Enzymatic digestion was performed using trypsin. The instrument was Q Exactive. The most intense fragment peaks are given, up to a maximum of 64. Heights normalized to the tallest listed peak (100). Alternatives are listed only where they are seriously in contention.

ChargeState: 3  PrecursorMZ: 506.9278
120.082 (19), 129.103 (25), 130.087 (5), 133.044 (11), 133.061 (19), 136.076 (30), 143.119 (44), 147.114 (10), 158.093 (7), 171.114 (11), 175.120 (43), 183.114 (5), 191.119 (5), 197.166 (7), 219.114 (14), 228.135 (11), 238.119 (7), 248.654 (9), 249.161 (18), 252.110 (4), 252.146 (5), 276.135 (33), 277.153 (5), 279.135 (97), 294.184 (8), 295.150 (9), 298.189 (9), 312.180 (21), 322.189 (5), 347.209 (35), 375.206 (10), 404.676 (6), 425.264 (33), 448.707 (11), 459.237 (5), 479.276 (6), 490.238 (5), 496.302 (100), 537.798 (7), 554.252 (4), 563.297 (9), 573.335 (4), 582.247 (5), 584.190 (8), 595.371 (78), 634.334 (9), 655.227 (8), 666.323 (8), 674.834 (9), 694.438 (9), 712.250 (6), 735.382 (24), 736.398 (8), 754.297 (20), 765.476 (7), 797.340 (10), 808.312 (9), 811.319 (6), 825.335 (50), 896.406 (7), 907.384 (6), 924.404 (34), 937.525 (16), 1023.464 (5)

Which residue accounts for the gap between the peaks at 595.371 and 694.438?
gap=99.067; residue=valine (V); residue mass=99.068

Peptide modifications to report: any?
Yes. Modification entry: carbamidomethylation on C3.

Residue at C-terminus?
Arginine (R).

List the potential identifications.
GLC(cam)NHGDAVVALHR - 99%

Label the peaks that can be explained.
133.044 = imm C(cam) | 143.119 = a2 | 158.093 = y1-NH3 | 171.114 = b2 | 175.120 = y1 | 248.654 = y4^2+ | 252.110 = internal-NH | 295.150 = y2-NH3 | 298.189 = y5^2+ | 312.180 = y2 | 322.189 = internal-ALH | 425.264 = y3 | 479.276 = y4-NH3 | 496.302 = y4 | 537.798 = y10^2+ | 554.252 = a5 | 582.247 = b5 | 595.371 = y5 | 666.323 = y12-NH3^2+ | 674.834 = y12^2+ | 694.438 = y6 | 754.297 = b7 | 765.476 = y7 | 797.340 = a8 | 808.312 = b8-NH3 | 825.335 = b8 | 896.406 = a9 | 907.384 = b9-NH3 | 924.404 = b9 | 937.525 = y9 | 1023.464 = b10

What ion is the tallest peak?
The annotation at m/z 496.302 is y4, which stands for the last 4 residues (ALHR), charge 1+.

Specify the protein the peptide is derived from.
Pyruvate kinase (At5g63680, Q0WN17), residues 484 to 497 (other genes whose proteins hold it: 1).

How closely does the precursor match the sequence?
That is an error of +6.2 ppm, since the calculated m/z is 506.9247.